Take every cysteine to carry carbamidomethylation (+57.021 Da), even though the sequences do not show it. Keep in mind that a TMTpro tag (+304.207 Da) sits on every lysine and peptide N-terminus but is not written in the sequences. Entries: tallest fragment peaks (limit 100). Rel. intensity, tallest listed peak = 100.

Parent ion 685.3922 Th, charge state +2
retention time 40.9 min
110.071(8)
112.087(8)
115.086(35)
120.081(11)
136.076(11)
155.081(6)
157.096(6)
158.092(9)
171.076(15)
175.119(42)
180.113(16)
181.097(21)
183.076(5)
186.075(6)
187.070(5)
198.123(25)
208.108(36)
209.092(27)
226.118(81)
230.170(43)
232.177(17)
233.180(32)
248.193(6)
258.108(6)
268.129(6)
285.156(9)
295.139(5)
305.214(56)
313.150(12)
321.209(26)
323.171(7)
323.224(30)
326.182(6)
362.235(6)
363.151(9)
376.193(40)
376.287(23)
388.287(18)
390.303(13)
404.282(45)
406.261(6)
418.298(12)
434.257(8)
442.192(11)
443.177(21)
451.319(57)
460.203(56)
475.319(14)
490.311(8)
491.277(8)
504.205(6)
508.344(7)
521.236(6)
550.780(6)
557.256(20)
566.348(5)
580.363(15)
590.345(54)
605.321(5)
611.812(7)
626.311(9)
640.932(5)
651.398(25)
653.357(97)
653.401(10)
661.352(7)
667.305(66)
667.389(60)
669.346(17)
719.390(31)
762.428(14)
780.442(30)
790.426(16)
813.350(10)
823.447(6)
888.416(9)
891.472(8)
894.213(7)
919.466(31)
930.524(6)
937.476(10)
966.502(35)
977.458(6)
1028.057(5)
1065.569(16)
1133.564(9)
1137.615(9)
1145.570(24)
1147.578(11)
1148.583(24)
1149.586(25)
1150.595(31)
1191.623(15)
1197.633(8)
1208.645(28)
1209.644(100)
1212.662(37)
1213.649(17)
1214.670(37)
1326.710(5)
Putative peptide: VADEAEK (confident, 98%)
Mods: only the fixed ones
Calculated monoisotopic mass: 1368.7746 Da
Mass error: -3.5 ppm
Cleavages seen: 6 of 6
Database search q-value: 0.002
Precursor neutral mass: 1368.770 Da
Order taken from the database: none
Marked peaks: 305.214 -> cleaved tag; 376.287 -> a1; 404.282 -> b1; 451.319 -> y1; 475.319 -> b2; 580.363 -> y2; 590.345 -> b3; 651.398 -> y3; 719.390 -> b4; 762.428 -> y4-H2O; 780.442 -> y4; 790.426 -> b5; 891.472 -> a6; 919.466 -> b6; 966.502 -> y6

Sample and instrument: The sample material stems from Homo sapiens. Proteins were proteolysed with trypsin. Spectra were acquired by HCD fragmentation; the instrument was Orbitrap Exploris 480.